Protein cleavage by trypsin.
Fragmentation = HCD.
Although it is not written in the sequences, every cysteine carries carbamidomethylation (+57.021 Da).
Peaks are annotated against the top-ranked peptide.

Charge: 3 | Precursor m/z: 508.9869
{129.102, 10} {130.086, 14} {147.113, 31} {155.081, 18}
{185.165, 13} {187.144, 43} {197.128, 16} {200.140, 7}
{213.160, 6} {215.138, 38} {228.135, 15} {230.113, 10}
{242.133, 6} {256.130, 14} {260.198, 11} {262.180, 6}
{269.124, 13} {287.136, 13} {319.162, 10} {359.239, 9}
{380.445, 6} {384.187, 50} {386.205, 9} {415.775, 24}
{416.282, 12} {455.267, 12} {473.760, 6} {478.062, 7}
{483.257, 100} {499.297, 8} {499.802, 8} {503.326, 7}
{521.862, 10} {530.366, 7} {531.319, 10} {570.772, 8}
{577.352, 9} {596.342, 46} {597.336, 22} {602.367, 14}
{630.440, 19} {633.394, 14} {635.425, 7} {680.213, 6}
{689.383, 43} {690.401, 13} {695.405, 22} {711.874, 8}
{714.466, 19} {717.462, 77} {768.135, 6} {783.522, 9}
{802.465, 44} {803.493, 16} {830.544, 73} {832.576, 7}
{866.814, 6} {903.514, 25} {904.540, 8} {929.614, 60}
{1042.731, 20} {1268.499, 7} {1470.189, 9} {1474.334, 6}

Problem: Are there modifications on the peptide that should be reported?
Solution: No, there is none to report.

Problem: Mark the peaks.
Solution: y1 147.11; y2 260.20; y3++ 187.14; y5 630.44; y6 717.46; y6++ 359.24; y7 830.54; y7++ 415.78; y8 929.61; y11++ 635.43; b2 155.08; b3 256.13; b4 384.19; b5 483.26; b6 596.34; b7 695.41; y1-H2O 129.10; y1-NH3 130.09; a3 228.14; int. VI-CO 185.17; int. VI 213.16; int. TQ 230.11; int. GTQ-H2O 269.12; int. GTQ 287.14; int. GTQV 386.21

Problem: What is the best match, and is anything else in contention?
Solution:
#1 PGTQVIVLSTRLLK - high

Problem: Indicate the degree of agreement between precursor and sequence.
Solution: m/z calculated: 508.9872. Resulting error: -0.7 ppm.

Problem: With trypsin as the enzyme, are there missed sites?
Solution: Total missed: 1 (after R11).

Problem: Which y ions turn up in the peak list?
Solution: y1, y2, y3, y5, y6, y7, y8 and y11.

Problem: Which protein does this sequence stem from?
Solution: Sec1 family domain-containing protein 2 (SCFD2, Q8WU76), residues 651 to 664.